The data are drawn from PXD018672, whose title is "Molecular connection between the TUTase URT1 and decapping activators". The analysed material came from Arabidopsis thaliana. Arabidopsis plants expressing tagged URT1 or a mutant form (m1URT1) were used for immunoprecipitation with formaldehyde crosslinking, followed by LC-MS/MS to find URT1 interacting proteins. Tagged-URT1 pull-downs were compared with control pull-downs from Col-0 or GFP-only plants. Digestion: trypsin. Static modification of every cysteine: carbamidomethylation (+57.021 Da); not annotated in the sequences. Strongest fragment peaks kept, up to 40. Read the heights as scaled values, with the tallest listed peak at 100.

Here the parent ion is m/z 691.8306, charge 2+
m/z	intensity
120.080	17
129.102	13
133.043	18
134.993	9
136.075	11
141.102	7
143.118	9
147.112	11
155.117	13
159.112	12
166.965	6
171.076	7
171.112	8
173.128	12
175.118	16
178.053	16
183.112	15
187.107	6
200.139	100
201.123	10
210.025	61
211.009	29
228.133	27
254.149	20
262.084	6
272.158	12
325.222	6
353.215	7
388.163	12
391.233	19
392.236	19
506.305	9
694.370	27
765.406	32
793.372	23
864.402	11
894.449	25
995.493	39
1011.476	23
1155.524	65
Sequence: NICTEAGMFAIR
ID confidence: near certain
Modifications: only the fixed ones
Theoretical neutral mass: 1381.6482 Da
Precursor error: -1.2 ppm
Intensity explained: 50%
Bonds covered: 7 of 11
Measured neutral mass: 1381.647 Da
Residues whose order the peaks leave open: N1-I2, G7-M8, F9-I11
Annotation: 120.08 [imm. F], 133.04 [imm. C(cam)], 175.12 [y1], 200.14 [a2], 228.13 [b2], 262.08 [int CT], 388.16 [b3], 506.31 [y4], 694.37 [y6], 765.41 [y7], 894.45 [y8], 995.49 [y9], 1155.52 [y10]